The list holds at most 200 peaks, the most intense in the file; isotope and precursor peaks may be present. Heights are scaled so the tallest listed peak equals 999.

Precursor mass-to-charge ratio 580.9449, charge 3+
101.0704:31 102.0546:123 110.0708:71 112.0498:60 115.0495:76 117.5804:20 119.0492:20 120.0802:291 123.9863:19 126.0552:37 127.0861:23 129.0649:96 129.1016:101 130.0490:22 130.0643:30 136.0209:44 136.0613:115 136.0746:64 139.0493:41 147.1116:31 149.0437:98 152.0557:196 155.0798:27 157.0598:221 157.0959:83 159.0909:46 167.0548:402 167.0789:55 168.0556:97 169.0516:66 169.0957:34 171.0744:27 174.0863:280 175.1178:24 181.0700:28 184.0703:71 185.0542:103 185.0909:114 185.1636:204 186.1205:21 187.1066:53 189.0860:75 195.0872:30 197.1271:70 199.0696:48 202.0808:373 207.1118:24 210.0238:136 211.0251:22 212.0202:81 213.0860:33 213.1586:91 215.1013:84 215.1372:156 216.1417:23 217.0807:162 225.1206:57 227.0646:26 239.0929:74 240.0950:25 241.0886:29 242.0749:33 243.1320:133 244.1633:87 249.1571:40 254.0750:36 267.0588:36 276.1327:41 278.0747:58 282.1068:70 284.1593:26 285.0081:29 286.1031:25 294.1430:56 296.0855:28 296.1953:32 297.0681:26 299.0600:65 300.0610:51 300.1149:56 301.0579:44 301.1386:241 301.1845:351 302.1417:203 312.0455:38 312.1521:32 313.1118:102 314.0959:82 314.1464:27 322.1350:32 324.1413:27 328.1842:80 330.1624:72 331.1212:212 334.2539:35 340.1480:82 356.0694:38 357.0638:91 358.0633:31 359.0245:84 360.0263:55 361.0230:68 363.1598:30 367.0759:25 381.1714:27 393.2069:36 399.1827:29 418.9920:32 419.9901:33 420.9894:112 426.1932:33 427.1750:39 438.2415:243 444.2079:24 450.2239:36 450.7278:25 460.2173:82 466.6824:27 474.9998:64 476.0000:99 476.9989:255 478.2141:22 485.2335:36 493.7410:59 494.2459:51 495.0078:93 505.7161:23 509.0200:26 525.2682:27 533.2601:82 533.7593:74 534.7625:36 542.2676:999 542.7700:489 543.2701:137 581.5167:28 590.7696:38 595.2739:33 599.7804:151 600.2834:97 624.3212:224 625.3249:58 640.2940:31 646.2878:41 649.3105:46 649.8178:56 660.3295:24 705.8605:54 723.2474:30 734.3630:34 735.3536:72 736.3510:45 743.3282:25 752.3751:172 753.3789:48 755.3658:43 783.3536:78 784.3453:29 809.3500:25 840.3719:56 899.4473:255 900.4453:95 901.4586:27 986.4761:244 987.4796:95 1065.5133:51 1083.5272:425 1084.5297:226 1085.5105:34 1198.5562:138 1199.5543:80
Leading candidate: NSELVDPSFQWHGPK
Probability: 0.99
Modified residues: none | Mass error: -8.0 ppm | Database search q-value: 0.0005 | Neutral mass: 1739.813 Da | Order not fixed by the main ion series: N1-S2
Interpreted peaks: 147.1116 is y1 +K, 244.1633 is y2 +P, 301.1845 is y3 +G, 438.2415 is y4 +H, 624.3212 is y5 +W, 752.3751 is y6 +Q, 899.4473 is y7 +F, 450.2239 is y7^2, 986.4761 is y8 +S, 493.7410 is y8^2, 1083.5272 is y9 +P, 542.2676 is y9^2, 1198.5562 is y10 +D, 599.7804 is y10^2, 649.3105 is y11^2 +V, 705.8605 is y12^2 +L, 202.0808 is b2 +NS, 331.1212 is b3 +E, 444.2079 is b4 +L, 129.1016 is y1-H2O, 284.1593 is y3-NH3, 735.3536 is y6-NH3, 485.2335 is y8-NH3^2, 1065.5133 is y9-H2O, 533.2601 is y9-H2O^2, 590.7696 is y10-H2O^2, 184.0703 is b2-H2O, 185.0542 is b2-NH3, 313.1118 is b3-H2O, 314.0959 is b3-NH3, 426.1932 is b4-H2O, 427.1750 is b4-NH3, 525.2682 is b5-H2O, 640.2940 is b6-H2O, 174.0863 is a2, 127.0861 is internal-GP-CO, 155.0798 is internal-GP, 157.0959 is internal-PS-CO, 167.0789 is internal-PS-H2O, 185.0909 is internal-PS, 185.1636 is internal-LV-CO, 187.1066 is internal-VD-CO, 189.0860 is internal-SE-CO, 195.0872 is internal-HG, 199.0696 is internal-SE-H2O, 213.0860 is internal-DP, 213.1586 is internal-LV, 215.1013 is internal-VD, 215.1372 is internal-EL-CO, 217.0807 is internal-SE, 225.1206 is internal-EL-H2O, 243.1320 is internal-EL, 276.1327 is internal-FQ, 282.1068 is internal-DPS-H2O, 300.1149 is internal-DPS, 312.1521 is internal-VDP, 324.1413 is internal-WH, 328.1842 is internal-LVD, 330.1624 is internal-SEL, 399.1827 is internal-VDPS, 460.2173 is internal-PSFQ, 478.2141 is internal-WHGP, 783.3536 is internal-PSFQWH, 101.0704 is imm. Q, 102.0546 is imm. E, 110.0708 is imm. H, 120.0802 is imm. F, 159.0909 is imm. W, 216.1417 is internal-EL-CO+i, 450.7278 is y7^2+i, 494.2459 is y8^2+i, 533.7593 is y9-H2O^2+i, 542.7700 is y9^2+i, 543.2701 is y9^2+2i, 600.2834 is y10^2+i, 625.3249 is y5+i, 649.8178 is y11^2+i, 736.3510 is y6-NH3+i, 753.3789 is y6+i, 900.4453 is y7+i, 987.4796 is y8+i, 1084.5297 is y9+i, 1199.5543 is y10+i

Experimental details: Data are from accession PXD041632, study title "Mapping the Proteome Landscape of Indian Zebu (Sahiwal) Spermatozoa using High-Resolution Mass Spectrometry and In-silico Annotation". The sample material stems from Bos taurus. The sample: strain: Sahiwal; material: spermatozoa. Digested with trypsin. Mass spectrometer used: maXis.